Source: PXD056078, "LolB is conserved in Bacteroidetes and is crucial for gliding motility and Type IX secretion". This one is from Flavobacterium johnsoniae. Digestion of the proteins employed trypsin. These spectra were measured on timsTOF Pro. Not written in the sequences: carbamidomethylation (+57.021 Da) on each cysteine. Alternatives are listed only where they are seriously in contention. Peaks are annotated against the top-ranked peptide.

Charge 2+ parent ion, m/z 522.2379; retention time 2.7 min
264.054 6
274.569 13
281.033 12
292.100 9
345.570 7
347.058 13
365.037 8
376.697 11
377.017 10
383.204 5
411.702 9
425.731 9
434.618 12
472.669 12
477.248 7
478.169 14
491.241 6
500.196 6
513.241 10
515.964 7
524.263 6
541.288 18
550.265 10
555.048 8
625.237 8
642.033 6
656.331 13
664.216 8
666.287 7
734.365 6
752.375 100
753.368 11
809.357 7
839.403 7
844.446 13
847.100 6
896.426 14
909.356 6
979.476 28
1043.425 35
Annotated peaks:
ion	m/z
y7	752.375
y5	541.288
y9	896.426
y7++	376.697
precursor-H2O++	513.241
b3	292.100
y8-NH3++	411.702
y8	839.403
y5-NH3	524.263
y7-H2O	734.365
Potential peptides:
1) M(+15.99)GSPNTGAHR (90%)
PTMs: oxidation on M1
Formula: C40H66N16O15S
Calculated monoisotopic mass: 1042.4614 Da
Precursor mass error: -0.2 ppm
Intensity explained: 38%
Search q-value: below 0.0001
Protein match: MFS transporter, FHS family, L-fucose permease (SAMN05444388_10234, A0A1M6XT79)
Location: 136-145
Protein's organism: Flavobacterium johnsoniae